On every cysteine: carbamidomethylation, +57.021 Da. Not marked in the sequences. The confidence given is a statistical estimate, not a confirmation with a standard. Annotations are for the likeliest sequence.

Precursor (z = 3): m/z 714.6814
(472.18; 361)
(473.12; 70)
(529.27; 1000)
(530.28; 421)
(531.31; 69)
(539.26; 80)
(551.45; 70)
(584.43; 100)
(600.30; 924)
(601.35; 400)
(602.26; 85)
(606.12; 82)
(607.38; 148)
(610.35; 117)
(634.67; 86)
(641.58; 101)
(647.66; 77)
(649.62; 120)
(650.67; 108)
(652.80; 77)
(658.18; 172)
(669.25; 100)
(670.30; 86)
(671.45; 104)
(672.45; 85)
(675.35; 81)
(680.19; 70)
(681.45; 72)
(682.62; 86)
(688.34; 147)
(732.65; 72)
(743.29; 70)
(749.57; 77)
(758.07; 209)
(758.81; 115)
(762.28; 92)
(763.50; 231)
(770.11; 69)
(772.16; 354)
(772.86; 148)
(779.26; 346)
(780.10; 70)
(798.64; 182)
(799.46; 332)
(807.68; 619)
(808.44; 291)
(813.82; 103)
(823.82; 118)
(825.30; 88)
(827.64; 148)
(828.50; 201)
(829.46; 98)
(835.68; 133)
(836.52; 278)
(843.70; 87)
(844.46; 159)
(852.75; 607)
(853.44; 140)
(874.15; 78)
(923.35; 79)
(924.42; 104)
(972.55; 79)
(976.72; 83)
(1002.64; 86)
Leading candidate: none found
Observed mass: 2141.022 Da

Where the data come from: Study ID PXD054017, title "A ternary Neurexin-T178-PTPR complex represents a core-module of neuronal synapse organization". Organisms in this study: Mus musculus and Rattus norvegicus. Conditions of this sample: material: brain membrane fraction; treatment: affinity purification with anti-NRX1-3; method: Orbitrap Elite, CID top10. Enzyme: trypsin. MS/MS fragmentation: CID. Low-resolution MS/MS; allow 0.5 m/z on fragment masses.